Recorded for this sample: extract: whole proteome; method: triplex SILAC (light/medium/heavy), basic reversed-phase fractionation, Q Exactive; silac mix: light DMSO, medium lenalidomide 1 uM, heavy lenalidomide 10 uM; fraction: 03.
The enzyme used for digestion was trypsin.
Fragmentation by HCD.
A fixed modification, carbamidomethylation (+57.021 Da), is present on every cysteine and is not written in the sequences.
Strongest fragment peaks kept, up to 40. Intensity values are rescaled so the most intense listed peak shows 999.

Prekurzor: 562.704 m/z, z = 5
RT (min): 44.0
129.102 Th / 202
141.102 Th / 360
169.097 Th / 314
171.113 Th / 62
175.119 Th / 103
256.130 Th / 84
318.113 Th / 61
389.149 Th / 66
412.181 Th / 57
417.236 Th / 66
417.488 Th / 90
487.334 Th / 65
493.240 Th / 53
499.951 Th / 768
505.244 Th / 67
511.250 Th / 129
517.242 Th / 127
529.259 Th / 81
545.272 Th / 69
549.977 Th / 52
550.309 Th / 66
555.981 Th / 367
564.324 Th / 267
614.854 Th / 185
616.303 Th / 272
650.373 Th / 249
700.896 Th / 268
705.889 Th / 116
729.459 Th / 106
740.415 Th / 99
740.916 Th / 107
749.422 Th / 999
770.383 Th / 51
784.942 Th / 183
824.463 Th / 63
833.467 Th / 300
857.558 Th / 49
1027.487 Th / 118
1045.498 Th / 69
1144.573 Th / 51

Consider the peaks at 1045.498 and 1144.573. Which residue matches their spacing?
With a residue mass of 99.068, valine (V) matches the gap of 99.075.

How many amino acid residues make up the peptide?
28 residues.

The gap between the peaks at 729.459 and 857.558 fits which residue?
A gap of 128.099 fits lysine (K), residue mass 128.095.

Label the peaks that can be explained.
175.119 = y1 +R; 487.334 = y4 +IAK; 729.459 = y6 +LE; 857.558 = y7 +K; 614.854 = y11++; 650.373 = y12++ +A; 700.896 = y13++ +T; 749.422 = y14++ +P; 499.951 = y14+++; 784.942 = y15++ +A; 833.467 = y16++ +P; 555.981 = y16+++; 545.272 = b5; 770.383 = b8 +APG; 1045.498 = b11 +TSS; 1144.573 = b12 +V; 740.415 = y14-H2O++; 740.916 = y14-NH3++; 824.463 = y16-H2O++; 1027.487 = b11-H2O; 141.102 = int AP-CO; 169.097 = int AP; 256.130 = int PGT; 318.113 = int DMA; 389.149 = int DMAA; 529.259 = int PGTSSV

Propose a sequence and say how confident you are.
1. VKDMAAPGTSSVPAPTAGNAEKLEIAKR [high]

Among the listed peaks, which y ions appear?
y1, y4, y6, y7, y11, y12, y13, y14, y15 and y16.